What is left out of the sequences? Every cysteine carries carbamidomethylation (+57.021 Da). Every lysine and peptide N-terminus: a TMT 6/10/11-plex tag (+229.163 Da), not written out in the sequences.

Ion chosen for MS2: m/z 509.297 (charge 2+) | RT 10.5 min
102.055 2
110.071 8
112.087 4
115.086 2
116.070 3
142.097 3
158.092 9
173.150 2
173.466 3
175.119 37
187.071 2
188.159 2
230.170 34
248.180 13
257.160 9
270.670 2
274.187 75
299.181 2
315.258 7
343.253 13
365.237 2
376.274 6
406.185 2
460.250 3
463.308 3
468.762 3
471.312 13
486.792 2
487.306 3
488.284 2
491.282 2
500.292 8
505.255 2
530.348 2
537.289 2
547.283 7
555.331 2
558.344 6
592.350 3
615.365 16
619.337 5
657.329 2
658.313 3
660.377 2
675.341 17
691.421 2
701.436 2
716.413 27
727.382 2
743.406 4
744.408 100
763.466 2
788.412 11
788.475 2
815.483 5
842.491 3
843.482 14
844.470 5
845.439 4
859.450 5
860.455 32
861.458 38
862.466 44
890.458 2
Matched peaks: 175.119 is y1 +R; 274.187 is y2 +V; 460.250 is y4 +GE; 547.283 is y5 +S; 675.341 is y6 +Q; 343.253 is b1 +L; 471.312 is b2 +Q; 558.344 is b3 +S; 615.365 is b4 +G; 744.408 is b5 +E; 843.482 is b6 +V; 158.092 is y1-NH3; 257.160 is y2-NH3; 657.329 is y6-H2O; 658.313 is y6-NH3; 727.382 is b5-NH3; 315.258 is a1; 530.348 is a3; 716.413 is a5; 815.483 is a6; 500.292 is precursor-H2O²⁺; 187.071 is int. GE; 102.055 is immonium E; 112.087 is immonium R-NH3; 230.170 is tag ion
Plausible peptides:
- LQSGEVR	99%
Modified residues: only the fixed ones | Formula: C40[13C]4H77N12[15N]O14 | Calculated monoisotopic mass: 1016.5817 Da | Intensity explained: 64% | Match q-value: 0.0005 | Source protein: Large ribosomal subunit protein uL2m (CTHT_0009980, G0S0G9) | Observed mass: 1016.579 Da | Stretches of unproven order: none

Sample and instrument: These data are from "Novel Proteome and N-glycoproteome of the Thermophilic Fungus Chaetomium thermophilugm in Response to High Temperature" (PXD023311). Organism of origin: Thermochaetoides thermophila. Experimental condition: strain: CGMCC 3.17990; material: mycelium; medium: CCM medium; time: 3 days growth; temperature: 30, 50 and 55 °C mixed in one TMT set; fraction: 16. The digesting enzyme was trypsin. For these measurements the instrument was Q Exactive Plus and fragmentation was done by HCD.